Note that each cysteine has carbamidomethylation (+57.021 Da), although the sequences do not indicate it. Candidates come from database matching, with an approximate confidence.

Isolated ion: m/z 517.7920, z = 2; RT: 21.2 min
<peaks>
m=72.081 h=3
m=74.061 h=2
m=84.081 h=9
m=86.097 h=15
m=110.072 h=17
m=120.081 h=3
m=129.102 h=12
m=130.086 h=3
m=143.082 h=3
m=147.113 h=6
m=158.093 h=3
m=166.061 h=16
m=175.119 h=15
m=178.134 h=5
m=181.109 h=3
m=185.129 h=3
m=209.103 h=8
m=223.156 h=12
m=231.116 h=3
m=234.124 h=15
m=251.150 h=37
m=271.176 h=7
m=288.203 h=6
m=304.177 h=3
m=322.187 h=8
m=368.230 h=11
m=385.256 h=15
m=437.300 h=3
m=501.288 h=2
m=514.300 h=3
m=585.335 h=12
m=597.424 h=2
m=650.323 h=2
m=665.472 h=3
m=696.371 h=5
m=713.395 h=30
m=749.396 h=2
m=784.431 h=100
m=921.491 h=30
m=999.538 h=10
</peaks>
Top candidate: LHAQAEPLR
ID confidence: 99%
Other possibilities: none close
Mods: none | Elemental formula: C45H75N15O13 | Theoretical neutral mass: 1033.5669 Da | Error: +2.5 ppm | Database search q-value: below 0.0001 | Precursor neutral mass: 1033.569 Da
Assignments: 86.097 immonium L/I; 110.072 immonium H; 158.093 y1-NH3; 175.119 y1; 181.109 HA-CO internal; 209.103 HA internal; 223.156 a2; 251.150 b2; 271.176 y2-NH3; 288.203 y2; 304.177 b3-H2O; 322.187 b3; 368.230 y3-NH3; 385.256 y3; 514.300 y4; 585.335 y5; 650.323 b6; 696.371 y6-NH3; 713.395 y6; 784.431 y7; 921.491 y8

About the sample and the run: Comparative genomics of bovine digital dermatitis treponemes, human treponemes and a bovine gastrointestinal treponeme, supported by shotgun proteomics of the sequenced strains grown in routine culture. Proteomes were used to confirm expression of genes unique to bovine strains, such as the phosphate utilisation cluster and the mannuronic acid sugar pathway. Sample conditions: organism: Treponema phagedenis; material: cell pellet. Enzyme used for proteolysis: trypsin. Analysis was carried out on Q Exactive.